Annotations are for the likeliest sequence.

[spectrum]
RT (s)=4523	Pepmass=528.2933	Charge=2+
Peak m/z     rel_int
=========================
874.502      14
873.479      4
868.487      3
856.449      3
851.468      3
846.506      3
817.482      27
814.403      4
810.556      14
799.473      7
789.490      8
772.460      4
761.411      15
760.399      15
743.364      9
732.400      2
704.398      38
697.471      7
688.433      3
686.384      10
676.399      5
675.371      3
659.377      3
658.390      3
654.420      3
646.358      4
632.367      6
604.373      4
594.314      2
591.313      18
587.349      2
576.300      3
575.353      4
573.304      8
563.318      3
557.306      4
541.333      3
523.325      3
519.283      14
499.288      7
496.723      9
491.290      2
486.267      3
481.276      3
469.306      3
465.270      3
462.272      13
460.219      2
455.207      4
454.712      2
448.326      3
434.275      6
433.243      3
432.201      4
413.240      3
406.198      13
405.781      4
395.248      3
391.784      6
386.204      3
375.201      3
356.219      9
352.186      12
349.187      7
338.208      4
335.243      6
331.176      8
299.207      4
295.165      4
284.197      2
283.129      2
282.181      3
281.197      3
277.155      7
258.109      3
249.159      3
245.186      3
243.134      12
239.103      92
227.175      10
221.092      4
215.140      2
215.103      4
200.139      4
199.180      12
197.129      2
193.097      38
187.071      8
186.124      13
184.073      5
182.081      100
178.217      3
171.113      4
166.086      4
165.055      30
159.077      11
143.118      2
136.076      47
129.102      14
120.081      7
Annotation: 182.081 is y1 +Y | 239.103 is y2 +G | 352.186 is y3 +L | 465.270 is y4 +L | 594.314 is y5 +E | 186.124 is b2 +GK | 349.187 is b3 +Y | 462.272 is b4 +L | 591.313 is b5 +E | 704.398 is b6 +L | 817.482 is b7 +L | 874.502 is b8 +G | 221.092 is y2-H2O | 576.300 is y5-H2O | 331.176 is b3-H2O | 573.304 is b5-H2O | 686.384 is b6-H2O | 799.473 is b7-H2O | 434.275 is a4 | 563.318 is a5 | 676.399 is a6 | 789.490 is a7 | 846.506 is a8 | 519.283 is p-H2O 2+ | 143.118 is internal-LG-CO | 171.113 is internal-LG | 199.180 is internal-LL-CO | 215.140 is internal-LE-CO | 227.175 is internal-LL | 243.134 is internal-LE | 249.159 is internal-YL-CO | 277.155 is internal-YL | 284.197 is internal-LLG | 338.208 is internal-LEL-H2O | 356.219 is internal-LEL | 406.198 is internal-YLE | 413.240 is internal-ELLG | 136.076 is immonium Y
Hits: {"GKYLELLGY": "99%"}
Modified residues: none | Molecular formula: C51H78N10O14 | Theoretical neutral mass: 1054.5699 Da | Mass error: +2.0 ppm | Matched intensity: 61% | Residues whose order the peaks leave open: G1-K2

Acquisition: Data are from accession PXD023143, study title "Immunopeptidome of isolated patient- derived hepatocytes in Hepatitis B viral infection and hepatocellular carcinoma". This sample is of Homo sapiens origin. Sample conditions: extract: HLA-I bound peptides (immunoprecipitation). No protease digestion was performed before the peptides were measured. Acquired on Orbitrap Fusion Lumos with HCD.